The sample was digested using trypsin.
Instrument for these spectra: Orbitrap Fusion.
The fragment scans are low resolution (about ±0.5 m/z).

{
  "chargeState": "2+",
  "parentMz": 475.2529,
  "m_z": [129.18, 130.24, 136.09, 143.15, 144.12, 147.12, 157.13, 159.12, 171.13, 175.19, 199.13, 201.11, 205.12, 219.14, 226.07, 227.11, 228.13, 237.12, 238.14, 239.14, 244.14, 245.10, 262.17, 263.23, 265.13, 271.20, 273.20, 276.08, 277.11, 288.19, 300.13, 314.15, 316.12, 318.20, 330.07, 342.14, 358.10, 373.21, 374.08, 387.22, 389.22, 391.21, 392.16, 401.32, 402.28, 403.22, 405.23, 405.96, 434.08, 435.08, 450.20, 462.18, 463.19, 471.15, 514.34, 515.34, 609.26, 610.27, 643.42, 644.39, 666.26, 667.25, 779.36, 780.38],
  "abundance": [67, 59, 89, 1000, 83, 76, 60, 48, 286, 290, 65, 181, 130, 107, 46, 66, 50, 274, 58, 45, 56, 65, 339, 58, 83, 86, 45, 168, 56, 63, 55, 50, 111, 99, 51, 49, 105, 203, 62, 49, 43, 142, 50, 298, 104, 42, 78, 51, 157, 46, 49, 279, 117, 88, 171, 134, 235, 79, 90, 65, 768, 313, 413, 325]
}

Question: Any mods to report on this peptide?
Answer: No reportable modification.

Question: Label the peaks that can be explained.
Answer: a2 at 143.15; y1 at 147.12; b2 at 171.13; y2-H2O at 244.14; y2-NH3 at 245.10; y2 at 262.17; y3-H2O at 373.21; y3 at 391.21; y3 M+1 at 392.16; y4 at 462.18; y4 M+1 at 463.19; y5 at 609.26; y5 M+1 at 610.27; y6 at 666.26; y6 M+1 at 667.25; y7 at 779.36

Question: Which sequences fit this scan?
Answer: GILGFAEDK
Conf.: very high, 99%

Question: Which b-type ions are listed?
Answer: b2.